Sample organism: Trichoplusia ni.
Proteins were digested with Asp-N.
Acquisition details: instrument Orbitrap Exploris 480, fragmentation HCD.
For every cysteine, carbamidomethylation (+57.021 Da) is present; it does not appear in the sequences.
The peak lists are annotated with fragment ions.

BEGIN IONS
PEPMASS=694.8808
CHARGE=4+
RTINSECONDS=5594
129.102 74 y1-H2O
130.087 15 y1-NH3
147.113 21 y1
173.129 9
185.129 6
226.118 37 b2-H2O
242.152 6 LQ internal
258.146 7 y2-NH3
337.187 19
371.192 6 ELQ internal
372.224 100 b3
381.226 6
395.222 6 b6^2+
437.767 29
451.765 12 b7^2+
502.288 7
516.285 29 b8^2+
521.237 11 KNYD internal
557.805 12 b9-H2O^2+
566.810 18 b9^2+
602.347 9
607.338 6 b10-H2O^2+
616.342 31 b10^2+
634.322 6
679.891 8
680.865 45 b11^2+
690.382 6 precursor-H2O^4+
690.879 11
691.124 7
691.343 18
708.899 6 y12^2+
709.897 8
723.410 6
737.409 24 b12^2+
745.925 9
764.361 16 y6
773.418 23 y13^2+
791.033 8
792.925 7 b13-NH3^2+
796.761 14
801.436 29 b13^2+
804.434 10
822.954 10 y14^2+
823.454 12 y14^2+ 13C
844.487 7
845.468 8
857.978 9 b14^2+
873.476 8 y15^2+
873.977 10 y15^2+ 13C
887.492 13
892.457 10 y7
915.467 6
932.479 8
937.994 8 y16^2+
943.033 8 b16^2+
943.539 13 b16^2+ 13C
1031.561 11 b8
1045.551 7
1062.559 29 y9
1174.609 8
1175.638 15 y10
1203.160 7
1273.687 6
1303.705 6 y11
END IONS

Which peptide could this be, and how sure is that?
DKKRNFLETVELQIGLKNYDPQK (99%)

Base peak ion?
The signal at m/z 372.224 is annotated b3: the first 3 residues (DKK), charge 1+.

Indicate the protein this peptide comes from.
Large ribosomal subunit protein uL1 (LOC113492909, A0A7E5VDT0), residues 23 to 45.

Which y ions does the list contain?
y1, y6, y7, y9, y10, y11, y12, y13, y14, y15 and y16.

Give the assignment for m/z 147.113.
m/z 147.113 = y1; the last residue (K), charge 1+.